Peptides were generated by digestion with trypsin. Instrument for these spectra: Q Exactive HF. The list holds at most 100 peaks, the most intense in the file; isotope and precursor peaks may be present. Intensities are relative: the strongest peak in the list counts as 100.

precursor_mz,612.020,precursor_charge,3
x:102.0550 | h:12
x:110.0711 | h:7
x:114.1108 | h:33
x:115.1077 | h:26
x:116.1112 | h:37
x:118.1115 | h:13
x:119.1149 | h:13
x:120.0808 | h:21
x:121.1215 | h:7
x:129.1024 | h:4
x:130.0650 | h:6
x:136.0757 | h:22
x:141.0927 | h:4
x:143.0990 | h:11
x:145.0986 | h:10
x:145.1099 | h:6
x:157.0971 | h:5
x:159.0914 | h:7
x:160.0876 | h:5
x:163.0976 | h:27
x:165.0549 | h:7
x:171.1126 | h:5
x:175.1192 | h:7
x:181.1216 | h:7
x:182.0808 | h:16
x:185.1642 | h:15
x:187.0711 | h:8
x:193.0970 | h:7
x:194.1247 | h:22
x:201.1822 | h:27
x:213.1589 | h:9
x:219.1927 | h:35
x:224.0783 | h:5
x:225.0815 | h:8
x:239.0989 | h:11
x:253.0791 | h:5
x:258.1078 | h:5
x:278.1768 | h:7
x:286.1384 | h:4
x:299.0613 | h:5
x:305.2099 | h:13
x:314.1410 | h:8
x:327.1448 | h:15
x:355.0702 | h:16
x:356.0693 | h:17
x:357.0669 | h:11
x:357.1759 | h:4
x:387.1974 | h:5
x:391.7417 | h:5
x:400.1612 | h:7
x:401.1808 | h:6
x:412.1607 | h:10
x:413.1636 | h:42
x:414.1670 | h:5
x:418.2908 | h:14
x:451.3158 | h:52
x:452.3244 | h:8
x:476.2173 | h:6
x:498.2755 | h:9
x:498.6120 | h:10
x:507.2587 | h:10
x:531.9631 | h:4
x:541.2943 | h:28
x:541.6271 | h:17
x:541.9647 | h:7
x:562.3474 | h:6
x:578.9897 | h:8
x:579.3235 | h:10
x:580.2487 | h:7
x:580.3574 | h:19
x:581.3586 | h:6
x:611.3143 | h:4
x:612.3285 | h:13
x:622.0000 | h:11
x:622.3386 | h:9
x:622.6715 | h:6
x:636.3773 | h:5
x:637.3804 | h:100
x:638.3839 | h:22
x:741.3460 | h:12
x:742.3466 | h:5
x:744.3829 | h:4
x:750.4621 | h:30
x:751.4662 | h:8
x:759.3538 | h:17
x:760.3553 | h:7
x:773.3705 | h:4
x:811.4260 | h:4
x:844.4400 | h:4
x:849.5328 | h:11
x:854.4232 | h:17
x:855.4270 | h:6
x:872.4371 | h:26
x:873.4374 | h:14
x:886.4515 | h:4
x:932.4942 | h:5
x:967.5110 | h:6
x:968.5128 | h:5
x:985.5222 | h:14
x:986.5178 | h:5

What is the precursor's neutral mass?
First m/z − 1.00728, then × 3: 1833.038 Da.

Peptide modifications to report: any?
Yes, this peptide has an iTRAQ 8-plex tag on K15.

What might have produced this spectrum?
VGEATETALIVLGEK[iTRAQ8plex] (confidence 0.99)

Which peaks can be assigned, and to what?
102.06 (immonium E) | 114.11 (tag reporter) | 115.11 (tag reporter) | 116.11 (tag reporter) | 118.11 (tag reporter) | 119.11 (tag reporter) | 121.12 (tag reporter) | 129.10 (a2) | 157.10 (b2) | 258.11 (GEA internal) | 286.14 (b3) | 305.21 (tag ion) | 357.18 (b4) | 451.32 (y1) | 562.35 (y2-H2O) | 580.36 (y2) | 581.36 (y2 iso1) | 637.38 (y3) | 638.38 (y3 iso1) | 741.35 (b8-H2O) | 742.35 (b8-H2O iso1) | 750.46 (y4) | 751.47 (y4 iso1) | 759.35 (b8) | 760.36 (b8 iso1) | 844.44 (a9) | 849.53 (y5) | 854.42 (b9-H2O) | 855.43 (b9-H2O iso1) | 872.44 (b9) | 873.44 (b9 iso1) | 967.51 (b10-H2O) | 968.51 (b10-H2O iso1) | 985.52 (b10) | 986.52 (b10 iso1)

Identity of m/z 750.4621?
The identity of the m/z 750.4621 peak is y4: the last 4 residues (LGEK), charge 1+.